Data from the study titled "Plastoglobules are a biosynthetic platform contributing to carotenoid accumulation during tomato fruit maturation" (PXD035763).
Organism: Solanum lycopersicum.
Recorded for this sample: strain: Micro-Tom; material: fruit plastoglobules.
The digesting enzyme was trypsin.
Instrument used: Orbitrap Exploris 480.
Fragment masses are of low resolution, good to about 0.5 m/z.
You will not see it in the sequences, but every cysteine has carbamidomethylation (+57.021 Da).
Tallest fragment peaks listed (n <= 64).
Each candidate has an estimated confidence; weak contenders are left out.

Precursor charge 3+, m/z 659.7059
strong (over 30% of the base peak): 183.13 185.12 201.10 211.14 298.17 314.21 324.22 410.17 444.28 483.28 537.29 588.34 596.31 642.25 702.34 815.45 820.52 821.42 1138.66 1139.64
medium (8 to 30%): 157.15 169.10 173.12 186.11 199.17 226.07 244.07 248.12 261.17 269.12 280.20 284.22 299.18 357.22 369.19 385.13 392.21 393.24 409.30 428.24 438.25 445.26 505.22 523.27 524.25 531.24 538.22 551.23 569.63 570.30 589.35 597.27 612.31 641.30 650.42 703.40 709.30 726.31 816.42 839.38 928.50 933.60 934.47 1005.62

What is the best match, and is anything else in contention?
ENPSIANIPILLNGSPVTK
Reliability: 99%

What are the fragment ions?
b2-H2O 226.07, b2 244.07, y2 248.12, b4-H2O 410.17, b4 428.24, y4 444.28, y4+i 445.26, b5-H2O 523.27, y5 531.24, y6-H2O or y11²⁺ 570.30, y6 588.34, y6+i 589.35, b6 612.31, y7 702.34, y7+i 703.40, b7-NH3 709.30, b7 726.31, y8 815.45, y8+i 816.42, b8-H2O 821.42, b8 839.38, y9 928.50, y11 1138.66, y11+i 1139.64